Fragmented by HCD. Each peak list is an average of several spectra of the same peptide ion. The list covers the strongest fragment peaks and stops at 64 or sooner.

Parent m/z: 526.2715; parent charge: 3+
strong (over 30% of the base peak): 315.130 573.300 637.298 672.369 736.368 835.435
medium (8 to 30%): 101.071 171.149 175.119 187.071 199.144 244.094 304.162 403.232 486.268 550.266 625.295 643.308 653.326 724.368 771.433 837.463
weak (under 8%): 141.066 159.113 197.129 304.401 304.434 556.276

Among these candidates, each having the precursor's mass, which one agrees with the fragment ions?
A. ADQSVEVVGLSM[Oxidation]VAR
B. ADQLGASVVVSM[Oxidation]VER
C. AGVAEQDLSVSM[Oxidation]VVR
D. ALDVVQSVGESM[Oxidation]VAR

Answer: B

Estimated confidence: 99%
Marked peaks:
immonium Q 101.07
int VV-CO 171.15
y1 175.12
b2 187.07
int VV 199.14
int DQ 244.09
y2 304.16
b3 315.13
y3 403.23
y4-CH4SO 486.27
y4 550.27
b6 556.28
y5-CH4SO 573.30
b7-H2O 625.30
y5 637.30
b7 643.31
y6-CH4SO 672.37
b8-H2O 724.37
y6 736.37
y7-CH4SO 771.43
y7 835.44